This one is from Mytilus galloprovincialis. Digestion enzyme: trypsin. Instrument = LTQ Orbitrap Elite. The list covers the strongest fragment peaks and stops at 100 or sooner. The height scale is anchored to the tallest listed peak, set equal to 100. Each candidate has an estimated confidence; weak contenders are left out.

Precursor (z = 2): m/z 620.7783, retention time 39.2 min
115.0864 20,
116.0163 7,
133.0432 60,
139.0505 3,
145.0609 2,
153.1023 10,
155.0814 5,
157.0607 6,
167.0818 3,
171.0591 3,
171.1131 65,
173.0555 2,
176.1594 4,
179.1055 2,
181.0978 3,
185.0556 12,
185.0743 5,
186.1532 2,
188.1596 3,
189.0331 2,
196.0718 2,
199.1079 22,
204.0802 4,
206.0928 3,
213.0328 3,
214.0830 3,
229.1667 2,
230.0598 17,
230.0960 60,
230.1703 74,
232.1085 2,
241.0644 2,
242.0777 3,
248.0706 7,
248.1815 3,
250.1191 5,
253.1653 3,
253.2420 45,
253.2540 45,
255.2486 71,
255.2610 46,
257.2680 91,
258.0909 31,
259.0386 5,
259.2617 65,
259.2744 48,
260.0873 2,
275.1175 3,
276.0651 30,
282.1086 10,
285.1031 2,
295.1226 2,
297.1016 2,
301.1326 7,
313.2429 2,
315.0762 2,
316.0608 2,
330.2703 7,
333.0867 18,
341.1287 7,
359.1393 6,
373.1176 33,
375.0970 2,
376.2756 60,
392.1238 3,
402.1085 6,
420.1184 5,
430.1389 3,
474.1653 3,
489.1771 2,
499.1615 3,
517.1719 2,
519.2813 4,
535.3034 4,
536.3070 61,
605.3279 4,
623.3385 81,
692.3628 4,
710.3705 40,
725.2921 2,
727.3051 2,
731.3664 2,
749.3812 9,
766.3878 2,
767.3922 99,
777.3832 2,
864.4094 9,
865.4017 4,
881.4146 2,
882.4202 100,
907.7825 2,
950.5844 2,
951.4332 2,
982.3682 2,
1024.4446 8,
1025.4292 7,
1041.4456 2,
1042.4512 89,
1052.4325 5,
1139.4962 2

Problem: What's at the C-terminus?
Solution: The residue is lysine (K).

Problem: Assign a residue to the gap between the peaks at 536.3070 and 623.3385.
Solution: The gap comes to 87.0315. The residue that fits is serine (S), residue mass 87.0320.

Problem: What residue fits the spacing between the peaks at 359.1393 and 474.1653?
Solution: The observed gap, 115.0260, agrees with the residue mass of aspartate (D), 115.0269.

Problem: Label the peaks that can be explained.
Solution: 376.28 y1 +K(tmt), 536.31 y2 +C(cam), 623.34 y3 +S, 710.37 y4 +S, 767.39 y5 +G, 882.42 y6 +D, 1042.45 y7 +C(cam), 1139.50 y8 +P, 199.11 b2 +TP, 359.14 b3 +C(cam), 474.17 b4 +D, 519.28 y2-NH3, 605.33 y3-H2O, 692.36 y4-H2O, 749.38 y5-H2O, 864.41 y6-H2O, 1024.44 y7-H2O, 1025.43 y7-NH3, 181.10 b2-H2O, 341.13 b3-H2O, 171.11 a2, 145.06 int(GS), 173.06 int(DG), 230.06 int(SC(cam)-H2O), 230.10 int(PC(cam)-CO), 242.08 int(DGS-H2O), 248.07 int(SC(cam)), 258.09 int(PC(cam)), 260.09 int(DGS), 276.07 int(C(cam)D), 333.09 int(C(cam)DG), 373.12 int(PC(cam)D), 392.12 int(GSSC(cam)), 420.12 int(C(cam)DGS), 430.14 int(PC(cam)DG), 517.17 int(PC(cam)DGS), 133.04 immonium C(cam), 230.17 tag ion

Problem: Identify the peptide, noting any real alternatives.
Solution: {"TPC(cam)DGSSC(cam)K(tmt)": "99%"}

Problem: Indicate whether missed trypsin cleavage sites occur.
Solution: No missed sites.

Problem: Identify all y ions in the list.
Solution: y1, y2, y3, y4, y5, y6, y7 and y8.

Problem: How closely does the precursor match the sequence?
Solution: -0.5 ppm, based on a calculated m/z of 620.7786.

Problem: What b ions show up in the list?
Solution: b2, b3 and b4.